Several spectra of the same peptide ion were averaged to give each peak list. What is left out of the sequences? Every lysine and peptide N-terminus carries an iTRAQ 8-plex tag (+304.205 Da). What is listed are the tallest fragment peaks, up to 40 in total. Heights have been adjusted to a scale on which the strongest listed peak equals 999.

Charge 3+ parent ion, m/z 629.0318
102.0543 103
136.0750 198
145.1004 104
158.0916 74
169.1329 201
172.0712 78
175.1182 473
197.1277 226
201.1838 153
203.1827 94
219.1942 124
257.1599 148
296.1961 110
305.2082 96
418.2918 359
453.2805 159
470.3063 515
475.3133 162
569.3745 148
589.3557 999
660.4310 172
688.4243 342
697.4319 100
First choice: LGNVVEGNTQVPVVR
Conf.: 99%
PTMs: only the fixed ones
Molecular formula: C75[13C]7H141N24[15N]O25
Backbone bonds with an ion: 8 of 14
Species: Arabidopsis thaliana
Residues whose order the peaks leave open: V5-T9, P12-V14
Peak assignments:
102.0543: imm. E
158.0916: y1-NH3
169.1329: VP-CO internal
172.0712: GN internal
175.1182: y1
197.1277: VP internal
257.1599: y2-NH3
296.1961: VPV internal
305.2082: whole tag
418.2918: b1
453.2805: y4-NH3
470.3063: y4
475.3133: b2
569.3745: y5
589.3557: b3
660.4310: a4
688.4243: b4
697.4319: y6

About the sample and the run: Material from Arabidopsis thaliana was analysed. Method used for fragmentation: HCD.